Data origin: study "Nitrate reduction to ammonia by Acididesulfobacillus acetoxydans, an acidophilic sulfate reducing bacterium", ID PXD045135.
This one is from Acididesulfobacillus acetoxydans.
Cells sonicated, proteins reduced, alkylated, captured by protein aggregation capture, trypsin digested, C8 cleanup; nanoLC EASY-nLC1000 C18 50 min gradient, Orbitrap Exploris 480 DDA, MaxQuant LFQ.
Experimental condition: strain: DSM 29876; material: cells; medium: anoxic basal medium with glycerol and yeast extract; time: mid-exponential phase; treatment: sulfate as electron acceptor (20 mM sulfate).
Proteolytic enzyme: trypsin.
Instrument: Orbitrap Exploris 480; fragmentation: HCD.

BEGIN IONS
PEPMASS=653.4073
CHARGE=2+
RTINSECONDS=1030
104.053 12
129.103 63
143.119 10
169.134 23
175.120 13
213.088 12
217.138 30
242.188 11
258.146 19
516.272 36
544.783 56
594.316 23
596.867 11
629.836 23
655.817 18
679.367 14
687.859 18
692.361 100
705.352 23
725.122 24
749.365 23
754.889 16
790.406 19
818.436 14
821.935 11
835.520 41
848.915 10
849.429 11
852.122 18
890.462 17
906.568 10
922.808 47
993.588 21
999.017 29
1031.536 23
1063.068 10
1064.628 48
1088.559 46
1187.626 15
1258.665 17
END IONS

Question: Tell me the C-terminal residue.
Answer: Arginine (R).

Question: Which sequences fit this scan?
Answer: LKASAPSLHILR
Chance of being right: 99%
Alternative assignments: none close

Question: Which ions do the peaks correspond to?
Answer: 175.120 -> y1, 242.188 -> b2, 596.867 -> y11 2+, 835.520 -> y7, 993.588 -> y9, 1064.628 -> y10
Probable co-eluting peptide: SGIIMPDTAKEKPQEGEVVAVGPGKMEKGER (5+), giving 258.146 -> b3, 749.365 -> y6, 1031.536 -> y9, 1088.559 -> y10, 1187.626 -> y11, 1258.665 -> y12